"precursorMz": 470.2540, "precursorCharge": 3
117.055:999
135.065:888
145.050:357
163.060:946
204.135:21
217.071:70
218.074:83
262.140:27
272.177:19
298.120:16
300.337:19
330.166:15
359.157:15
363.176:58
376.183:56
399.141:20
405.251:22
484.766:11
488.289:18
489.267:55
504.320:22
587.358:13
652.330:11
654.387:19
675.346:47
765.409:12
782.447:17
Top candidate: KYLVTEWLNDK (highly likely, 90%)
PTMs: none
Chemical formula: C66H101N15O19
Theoretical neutral mass: 1407.7398 Da
Error: +0.3 ppm
Share of listed intensity explained: 7%
Backbone bonds with an ion: 6 of 10
Protein: Histone-lysine N-methyltransferase SETD5 (Setd5, Q5XJV7)
Position in protein: 701-711
Protein's organism: Mus musculus
Labelled peaks: 262.140 is y2, 359.157 is y3-17, 376.183 is y3, 405.251 is b3, 489.267 is y4, 504.320 is b4, 587.358 is b5-18, 675.346 is y5

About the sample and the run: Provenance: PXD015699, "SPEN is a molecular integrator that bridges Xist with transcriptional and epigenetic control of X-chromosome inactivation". Species of origin: Mus musculus. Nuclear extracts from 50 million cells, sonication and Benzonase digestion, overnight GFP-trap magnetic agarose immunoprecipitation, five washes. Conditions of this sample: material: nuclear extract; extract: GFP-trap immunoprecipitate. The peptides result from digestion with trypsin. The measurements used Q Exactive HF-X as the mass spectrometer and HCD for fragmentation.